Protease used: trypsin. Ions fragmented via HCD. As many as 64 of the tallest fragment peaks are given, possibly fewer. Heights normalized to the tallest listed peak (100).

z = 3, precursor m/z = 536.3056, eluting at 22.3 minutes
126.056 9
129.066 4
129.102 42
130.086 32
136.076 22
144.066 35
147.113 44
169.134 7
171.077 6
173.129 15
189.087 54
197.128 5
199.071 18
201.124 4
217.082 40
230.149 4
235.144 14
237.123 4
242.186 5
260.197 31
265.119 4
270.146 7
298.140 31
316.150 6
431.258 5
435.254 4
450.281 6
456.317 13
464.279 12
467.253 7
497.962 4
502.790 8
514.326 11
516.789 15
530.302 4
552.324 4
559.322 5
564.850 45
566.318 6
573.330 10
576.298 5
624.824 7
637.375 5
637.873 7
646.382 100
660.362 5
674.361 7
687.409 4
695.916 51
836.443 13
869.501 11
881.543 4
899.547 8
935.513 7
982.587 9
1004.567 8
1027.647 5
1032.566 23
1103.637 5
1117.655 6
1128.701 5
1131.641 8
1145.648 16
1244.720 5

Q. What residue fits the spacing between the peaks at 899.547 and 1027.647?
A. The difference is 128.100, which corresponds to lysine (K), residue mass 128.095.

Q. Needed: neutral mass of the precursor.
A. In daltons, 1605.895, from (m/z − 1.00728) × 3.

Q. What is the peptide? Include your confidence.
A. DTVYTKGRVMPVLK
Probability: 0.99

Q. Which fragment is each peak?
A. y1-H2O (129.102), y1-NH3 (130.086), imm(Y) (136.076), y1 (147.113), int PV-CO (169.134), int TV-CO (173.129), a2 (189.087), int PV (197.128), b2-H2O (199.071), int TV (201.124), b2 (217.082), int TK (230.149), int YT-CO (237.123), y2-H2O (242.186), y2 (260.197), int YT (265.119), b3-H2O (298.140), b3 (316.150), y11^3 (431.258), y8^2 (450.281), y4 (456.317), y12^3 (464.279), y13^3 (497.962), y9^2 (514.326), prec-H2O^3 (530.302), y10^2 (564.850), b10^2 (576.298), b11^2 (624.824), y11-H2O^2 (637.375), y11-NH3^2 (637.873), y11^2 (646.382), b12^2 (674.361), y12-NH3^2 (687.409), y12^2 (695.916), y8 (899.547), y9 (1027.647), y10 (1128.701)